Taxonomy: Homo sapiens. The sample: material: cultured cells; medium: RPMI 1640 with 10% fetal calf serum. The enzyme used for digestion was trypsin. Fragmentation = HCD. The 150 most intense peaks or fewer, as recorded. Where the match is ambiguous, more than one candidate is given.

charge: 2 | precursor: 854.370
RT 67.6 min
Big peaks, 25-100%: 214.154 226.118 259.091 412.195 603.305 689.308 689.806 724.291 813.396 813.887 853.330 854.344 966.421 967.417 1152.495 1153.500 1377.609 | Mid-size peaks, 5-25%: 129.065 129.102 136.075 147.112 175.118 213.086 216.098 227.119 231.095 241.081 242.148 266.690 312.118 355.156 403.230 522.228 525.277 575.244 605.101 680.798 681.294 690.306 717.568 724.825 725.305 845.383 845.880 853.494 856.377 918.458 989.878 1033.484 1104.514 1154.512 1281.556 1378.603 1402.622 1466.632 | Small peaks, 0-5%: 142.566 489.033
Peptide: EEAPQWLESDSC[+57.0215]QK at M+1
Confidence: highly likely, 90%
Runners-up: n/a
Mods: carbamidomethylation on C12 | Formula: C71H107N19O28S | Calculated mass: 1705.7254 Da | Bond coverage: 7 of 13 | Order not shown by the fragments: P4-Q5, L7-E8, S9-D10, S11-Q13
Annotation: 129.102 y1-H2O | 147.112 y1 | 226.118 int PQ | 227.119 int PQ isotope | 231.095 a2 | 241.081 b2-H2O | 259.091 b2 | 312.118 b3-H2O | 412.195 int PQW | 522.228 y4 | 525.277 int PQWL | 680.798 y11-NH3^2 | 689.308 y11^2 | 689.806 y11^2 isotope | 690.306 y11^2 2nd isotope | 724.291 y6 | 724.825 y12^2 | 966.421 y8 | 967.417 y8 isotope | 1152.495 y9 | 1153.500 y9 isotope | 1154.512 y9 2nd isotope | 1377.609 y11 | 1378.603 y11 isotope